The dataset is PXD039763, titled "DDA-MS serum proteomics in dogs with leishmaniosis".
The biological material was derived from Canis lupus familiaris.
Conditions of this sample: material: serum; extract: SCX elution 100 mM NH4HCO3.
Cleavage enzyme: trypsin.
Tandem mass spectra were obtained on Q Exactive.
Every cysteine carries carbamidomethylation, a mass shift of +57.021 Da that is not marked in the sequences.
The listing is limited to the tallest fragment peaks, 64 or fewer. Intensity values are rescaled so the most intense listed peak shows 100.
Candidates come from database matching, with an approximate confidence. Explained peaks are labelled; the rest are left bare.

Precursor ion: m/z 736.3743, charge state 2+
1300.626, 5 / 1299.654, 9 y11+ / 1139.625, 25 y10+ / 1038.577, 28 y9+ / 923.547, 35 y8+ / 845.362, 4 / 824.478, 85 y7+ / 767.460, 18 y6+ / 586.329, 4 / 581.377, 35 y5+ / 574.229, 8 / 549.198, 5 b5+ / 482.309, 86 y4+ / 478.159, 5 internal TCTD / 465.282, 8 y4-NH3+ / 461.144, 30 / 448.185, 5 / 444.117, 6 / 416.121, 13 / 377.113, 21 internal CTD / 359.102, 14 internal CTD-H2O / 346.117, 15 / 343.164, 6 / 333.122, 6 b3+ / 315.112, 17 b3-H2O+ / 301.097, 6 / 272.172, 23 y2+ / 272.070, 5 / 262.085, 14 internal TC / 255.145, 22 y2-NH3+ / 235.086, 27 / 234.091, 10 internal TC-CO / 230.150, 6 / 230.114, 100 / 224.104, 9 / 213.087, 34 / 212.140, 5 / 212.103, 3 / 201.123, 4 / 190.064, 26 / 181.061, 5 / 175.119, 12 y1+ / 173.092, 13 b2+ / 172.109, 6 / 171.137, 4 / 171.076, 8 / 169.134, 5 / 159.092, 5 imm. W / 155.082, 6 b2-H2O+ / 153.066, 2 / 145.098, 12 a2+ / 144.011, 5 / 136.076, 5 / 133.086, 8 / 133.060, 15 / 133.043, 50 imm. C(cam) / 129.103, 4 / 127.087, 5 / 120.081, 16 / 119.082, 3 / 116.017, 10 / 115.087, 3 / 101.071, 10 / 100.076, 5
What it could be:
1. ATCTDVGWVPLPR, 0.99
Precursor error: +3.5 ppm
Bond coverage: 10 of 12
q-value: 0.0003
Taxon: Canis lupus
Observed mass: 1470.734 Da
Stretches of unproven order: A1-T2, P10-L11